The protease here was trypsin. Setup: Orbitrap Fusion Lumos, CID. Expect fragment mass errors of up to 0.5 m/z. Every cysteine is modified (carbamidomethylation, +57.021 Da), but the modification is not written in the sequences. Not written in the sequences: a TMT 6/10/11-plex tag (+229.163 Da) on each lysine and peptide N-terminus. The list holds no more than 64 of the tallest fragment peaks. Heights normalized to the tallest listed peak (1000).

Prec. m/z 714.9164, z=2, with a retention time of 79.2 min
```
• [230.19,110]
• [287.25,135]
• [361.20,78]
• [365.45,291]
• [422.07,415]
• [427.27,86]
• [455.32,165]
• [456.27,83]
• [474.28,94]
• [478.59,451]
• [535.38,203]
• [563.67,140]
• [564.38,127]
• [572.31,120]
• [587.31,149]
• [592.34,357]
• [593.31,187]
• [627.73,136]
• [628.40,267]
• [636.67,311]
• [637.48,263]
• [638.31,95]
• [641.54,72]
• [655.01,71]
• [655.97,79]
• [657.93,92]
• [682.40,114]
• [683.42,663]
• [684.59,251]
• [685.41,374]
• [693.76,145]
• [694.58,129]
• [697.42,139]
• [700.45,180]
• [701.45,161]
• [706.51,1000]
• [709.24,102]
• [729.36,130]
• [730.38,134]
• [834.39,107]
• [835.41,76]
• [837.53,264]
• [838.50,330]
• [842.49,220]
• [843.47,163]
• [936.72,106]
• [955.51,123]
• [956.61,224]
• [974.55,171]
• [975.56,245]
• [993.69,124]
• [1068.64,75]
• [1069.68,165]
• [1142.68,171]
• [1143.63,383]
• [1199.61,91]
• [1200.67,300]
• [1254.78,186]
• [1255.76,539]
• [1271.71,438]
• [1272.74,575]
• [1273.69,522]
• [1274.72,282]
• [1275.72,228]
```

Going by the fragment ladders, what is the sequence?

The 2+ precursor at m/z 714.9164 corresponds to a neutral mass of 1427.818 Da.

y series from the C-terminal end, starting value H2O + H+ (19.018):
y 361.20: +342.18 = possibly R + W
y 474.28: +113.08 = L/I
y 587.31: +113.03 = L/I
y 700.45: +113.14 = L/I
y 837.53: +137.08 = H
y 974.55: +137.02 = H
y 1142.68: +168.13 = possibly A + P
Subtract the last y ion from the whole peptide (MH+): 286.15 = G with the terminal +229.16

b fragments, read from the N-terminus, starting with one proton (1.007):
b1 287.25: +286.24 = G with the terminal +229.16
b3 455.32: +168.07 = possibly A + P
b4 592.34: +137.02 = H
b5 729.36: +137.02 = H
b6 842.49: +113.13 = L/I
b7 955.51: +113.02 = L/I
b8 1068.64: +113.13 = L/I
b 1254.78: +186.14 = possibly W, or A + D, or E + G, or S + V
The whole peptide (MH+ - H2O) lies 156.03 above the last b ion, matching R

That gives G{168.07}HHLLL{186.14}R; these steps do not settle the rest. L is written for L/I.

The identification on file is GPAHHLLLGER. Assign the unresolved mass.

The gap of 168.07 is PA, calculated 168.090.
The gap of 186.14 is GE, calculated 186.064.
Peptide mass: 1427.820 Da (calculated).

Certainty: 0.99
Peaks accounted for:
478.59 b(7)^2
422.07 b(6)^2
592.34 b(4)
365.45 b(5)^2
837.53 y(7)
956.61 y(8)-H2O
842.49 b(6)
593.31 b(4) M+1
1254.78 b(10)
700.45 y(6)
1142.68 y(10)
974.55 y(8)
455.32 b(3)
587.31 y(5)
287.25 b(1)
729.36 b(5)
564.38 a(4)
955.51 b(7)
682.40 y(6)-H2O
474.28 y(4)
427.27 a(3)
361.20 y(3)
1068.64 b(8)